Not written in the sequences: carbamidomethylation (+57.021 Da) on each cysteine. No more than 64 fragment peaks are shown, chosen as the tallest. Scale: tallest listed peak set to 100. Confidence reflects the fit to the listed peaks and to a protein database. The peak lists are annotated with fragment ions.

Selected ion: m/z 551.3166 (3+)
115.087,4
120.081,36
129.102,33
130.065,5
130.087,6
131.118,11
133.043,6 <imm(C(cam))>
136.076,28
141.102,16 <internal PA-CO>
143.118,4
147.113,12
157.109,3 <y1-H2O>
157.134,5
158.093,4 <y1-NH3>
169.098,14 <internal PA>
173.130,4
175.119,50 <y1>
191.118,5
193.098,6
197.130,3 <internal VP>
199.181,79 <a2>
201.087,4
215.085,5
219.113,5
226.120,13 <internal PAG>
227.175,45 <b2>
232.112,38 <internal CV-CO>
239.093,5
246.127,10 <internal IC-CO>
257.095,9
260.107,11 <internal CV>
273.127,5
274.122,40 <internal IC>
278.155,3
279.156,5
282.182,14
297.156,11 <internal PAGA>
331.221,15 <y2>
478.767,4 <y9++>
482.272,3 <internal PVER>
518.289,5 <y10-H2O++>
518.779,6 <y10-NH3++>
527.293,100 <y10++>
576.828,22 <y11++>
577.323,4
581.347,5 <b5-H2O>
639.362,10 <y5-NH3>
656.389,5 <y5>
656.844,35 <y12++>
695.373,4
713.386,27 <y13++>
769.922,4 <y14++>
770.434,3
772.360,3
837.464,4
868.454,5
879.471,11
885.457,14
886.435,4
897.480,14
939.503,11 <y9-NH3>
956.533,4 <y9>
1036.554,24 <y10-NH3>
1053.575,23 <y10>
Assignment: ILICVPAGATPVERR - 99%
PTMs: only the fixed ones
Elemental formula: C72H126N22O20S
Precursor error: +2.4 ppm
Intensity explained: 70%
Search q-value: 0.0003
Order not fixed by the main ion series: A7-T10, P11-E13

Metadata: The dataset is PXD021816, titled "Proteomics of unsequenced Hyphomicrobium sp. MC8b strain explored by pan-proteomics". Source species: Hyphomicrobium sp. MC8b. Sample details: strain: MC8b; material: cells; medium: mineral minimal medium; time: exponential phase; genome: PRJEB40967. Proteins were digested with trypsin. The instrument in this experiment was Q Exactive HF.